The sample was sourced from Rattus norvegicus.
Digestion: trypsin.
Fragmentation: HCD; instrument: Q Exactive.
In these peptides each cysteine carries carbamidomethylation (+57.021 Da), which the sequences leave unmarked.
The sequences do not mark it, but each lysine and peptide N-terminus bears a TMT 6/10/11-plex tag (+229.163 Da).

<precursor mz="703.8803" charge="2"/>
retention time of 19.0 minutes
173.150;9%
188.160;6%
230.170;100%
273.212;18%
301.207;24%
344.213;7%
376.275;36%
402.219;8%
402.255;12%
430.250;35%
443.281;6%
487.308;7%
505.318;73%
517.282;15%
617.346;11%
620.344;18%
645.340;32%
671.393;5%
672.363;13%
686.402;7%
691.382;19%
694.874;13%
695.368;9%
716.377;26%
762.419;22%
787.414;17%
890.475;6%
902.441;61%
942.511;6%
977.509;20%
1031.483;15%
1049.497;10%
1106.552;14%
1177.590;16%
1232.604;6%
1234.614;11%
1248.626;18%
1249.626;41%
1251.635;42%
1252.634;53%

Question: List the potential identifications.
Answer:
- AESQAADEK (confidence 99%)

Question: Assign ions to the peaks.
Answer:
230.17  intact tag
273.21  a1+
301.21  b1+
376.28  y1+
402.26  a2+
430.25  b2+
487.31  y2-H2O+
505.32  y2+
517.28  b3+
617.35  a4+
620.34  y3+
645.34  b4+
691.38  y4+
694.87  precursor-H2O++
695.37  precursor-NH3++
716.38  b5+
762.42  y5+
787.41  b6+
890.48  y6+
902.44  b7+
977.51  y7+
1031.48  b8+
1106.55  y8+

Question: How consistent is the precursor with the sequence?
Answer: The error is +0.4 ppm relative to the theoretical m/z of 703.8800.